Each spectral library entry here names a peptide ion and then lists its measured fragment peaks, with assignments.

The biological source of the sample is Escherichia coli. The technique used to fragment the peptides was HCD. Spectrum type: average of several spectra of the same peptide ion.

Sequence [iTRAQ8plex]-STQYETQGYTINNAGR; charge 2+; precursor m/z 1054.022
[136.077,89] "immonium Y"
[139.088,119]
[141.094,88]
[141.104,105]
[143.101,202]
[143.111,84]
[145.102,238]
[145.111,129]
[147.110,184]
[149.118,144]
[158.094,216] "y(1)-NH3"
[159.106,53]
[163.112,104]
[175.120,768] "y(1)"
[201.185,451]
[203.185,100]
[205.192,137]
[215.116,72] "y(2)-NH3"
[219.195,253]
[221.196,73]
[223.202,103]
[232.142,646] "y(2)"
[303.179,88] "y(3)"
[305.212,178] "intact tag"
[361.186,75]
[364.250,52] "a(1)"
[374.234,204]
[392.245,336] "b(1)"
[400.197,54] "y(4)-NH3"
[406.260,59]
[417.227,71] "y(4)"
[420.240,346]
[434.256,664]
[475.282,104] "b(2)-H2O"
[493.294,90] "b(2)"
[508.258,87]
[514.242,69] "y(5)-NH3"
[519.346,88]
[531.267,132] "y(5)"
[547.341,385]
[592.291,134]
[593.364,52] "a(3)"
[603.345,65] "b(3)-H2O"
[621.345,693] "b(3)"
[644.357,71] "y(6)"
[666.416,106]
[694.411,250]
[720.352,189]
[745.403,118] "y(7)"
[750.390,63]
[756.424,66] "a(4)"
[758.905,545]
[784.421,94] "b(4)"
[795.462,58]
[823.453,388]
[835.926,63]
[836.411,132]
[844.930,999]
[880.476,187]
[897.501,132]
[898.488,288]
[902.443,234]
[908.469,68] "y(8)"
[913.462,142] "b(5)"
[945.453,65]
[946.449,307]
[965.489,183] "y(9)"
[976.527,66]
[994.558,336]
[1012.573,79]
[1014.513,64] "b(6)"
[1023.531,52]
[1024.531,95]
[1032.535,114]
[1036.577,180]
[1037.032,90]
[1037.562,730]
[1045.043,76] "precursor-H2O^2"
[1045.538,448]
[1056.032,117]
[1093.556,71] "y(10)"
[1094.545,60] "y(10) isotope"
[1142.569,68] "b(7)"
[1194.599,180] "y(11)"
[1199.594,59] "b(8)"
[1323.639,120] "y(12)"
[1324.649,121] "y(12) isotope"
[1388.752,52]
[1486.710,164] "y(13)"
[1516.805,52]
[1614.771,85] "y(14)"
[1671.817,81]
[1715.820,125] "y(15)"
[1743.833,61]
[1759.829,55]
[1785.862,115]
[1786.855,200] "b(13)-H2O"
[1802.851,305]
[1803.855,473]
[1965.955,58]
Est. probability: 99%

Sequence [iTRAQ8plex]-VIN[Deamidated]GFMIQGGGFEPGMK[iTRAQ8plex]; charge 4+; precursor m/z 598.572
[101.072,245] "immonium Q"
[102.056,263] "immonium E"
[103.055,146]
[104.054,833] "immonium M"
[106.050,39]
[110.072,123]
[127.088,170] "int PG-CO"
[129.103,70]
[130.066,45]
[130.087,37]
[131.119,62]
[136.077,97]
[139.088,113]
[141.094,88]
[141.103,101]
[143.101,164]
[145.101,195]
[145.111,104]
[147.109,158]
[149.117,108]
[153.110,94]
[155.083,455] "int PG"
[157.098,42]
[159.093,94]
[161.112,50]
[163.099,69]
[163.112,68]
[165.119,45]
[166.103,114]
[169.062,69]
[172.073,54] "int GGG"
[175.120,85]
[177.104,237] "int GF-CO"
[181.098,37]
[186.089,120] "int QG"
[188.111,40]
[198.089,57]
[201.184,420]
[203.185,128]
[205.099,87] "int GF"
[205.192,142]
[209.093,105]
[215.122,53]
[217.138,90]
[219.195,422]
[221.196,107]
[223.202,135]
[226.084,61]
[229.119,42] "int IN[Deamidated]"
[233.133,46]
[238.084,73]
[242.151,98] "int IQ"
[243.111,54] "int QGG"
[255.111,81]
[258.130,55]
[262.121,43] "int GGF"
[277.120,145] "int FE"
[282.121,79]
[283.105,168]
[291.147,167]
[291.683,35] "y(2)^2"
[300.132,72] "int QGGG"
[305.212,285] "intact tag"
[319.143,65] "int GGGF"
[320.123,37] "int N[Deamidated]GF"
[321.158,73]
[323.223,84]
[368.721,578] "y(4)^2"
[376.287,98] "a(1)"
[385.153,54]
[387.206,42]
[402.180,186]
[403.277,50]
[404.281,839] "b(1)"
[420.190,60]
[430.174,112]
[432.232,36]
[440.281,45]
[448.185,40]
[450.316,52]
[451.319,999] "y(1)"
[489.372,36] "a(2)"
[517.366,375] "b(2)"
[518.250,54]
[558.234,56]
[582.360,253] "y(2)"
[632.394,385] "b(3)"
[639.383,484] "y(3)"
[647.335,36] "y(10)-H2O^2"
[689.416,446] "b(4)"
[735.435,46]
[736.436,709] "y(4)"
[808.490,204] "a(5)"
[836.486,729] "b(5)"
[847.473,84] "y(5)-H2O"
[939.531,99] "a(6)"
[949.516,47] "b(6)-H2O"
[967.526,627] "b(6)"
[1080.610,183] "b(7)"
[1379.731,43] "b(11)"
Est. probability: 99%

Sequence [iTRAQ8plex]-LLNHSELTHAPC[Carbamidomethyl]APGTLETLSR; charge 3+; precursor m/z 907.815
[101.072,56]
[110.072,999] "immonium H"
[127.088,60]
[136.077,59]
[139.088,98]
[141.094,73]
[141.104,72]
[143.101,117]
[143.110,44]
[144.631,34]
[145.101,137]
[145.112,65]
[147.109,128]
[149.118,78]
[157.098,54]
[159.105,42]
[160.089,32]
[161.112,65]
[162.096,45]
[163.099,96]
[163.112,79]
[165.119,60]
[166.103,142]
[175.120,199] "y(1)"
[181.111,53] "int HA-CO"
[198.125,49]
[201.185,307]
[203.185,91]
[205.192,98]
[209.107,87] "int HA"
[211.122,46] "int TH-CO"
[219.195,231]
[221.196,70]
[223.202,86]
[226.120,77] "int APG"
[230.096,57] "int PC[Carbamidomethyl]-CO"
[238.120,82]
[239.116,48] "int TH"
[258.091,105] "int PC[Carbamidomethyl]"
[267.111,37]
[304.229,30]
[305.212,150] "intact tag"
[310.154,34] "int THA"
[323.223,112]
[329.130,102] "int APC[Carbamidomethyl]"
[337.153,41]
[390.303,37] "a(1)"
[391.746,45] "b(4)^2"
[418.297,211] "b(1)"
[421.264,30]
[433.272,71]
[435.264,68] "b(5)^2"
[451.321,102]
[476.286,62] "y(4)"
[483.224,42]
[485.788,29]
[490.779,80] "b(6)-H2O^2"
[499.784,181] "b(6)^2"
[531.382,80] "b(2)"
[533.326,38]
[556.329,100] "b(7)^2"
[597.846,218] "b(8)-H2O^2"
[606.852,57] "b(8)^2"
[619.337,34]
[621.878,29]
[645.429,108] "b(3)"
[646.423,35] "b(3) isotope"
[651.333,29] "y(12)^2"
[652.878,43]
[661.385,100]
[666.376,77] "b(9)-H2O^2"
[675.379,95] "b(9)^2"
[710.901,80] "b(10)^2"
[774.393,46]
[782.492,53] "b(4)"
[839.433,28] "b(12)^2"
[869.518,42] "b(5)"
[909.510,53]
[956.507,32] "y(9)-NH3"
[973.539,305] "y(9)"
[998.567,105] "b(6)"
[1044.579,73] "y(10)"
[1111.651,90] "b(7)"
[1112.641,37] "b(7) isotope"
[1168.663,41]
[1194.684,122] "b(8)-H2O"
[1204.604,65] "y(11)"
[1208.071,39]
[1210.647,34]
[1212.699,79] "b(8)"
[1218.582,56]
[1283.644,30] "y(12)-H2O"
[1284.627,40] "y(12)-NH3"
[1301.663,651] "y(12)"
[1331.683,35]
[1372.701,141] "y(13)"
[1421.792,29]
[1509.771,53] "y(14)"
[1511.747,49]
[1611.783,30]
Est. probability: 99%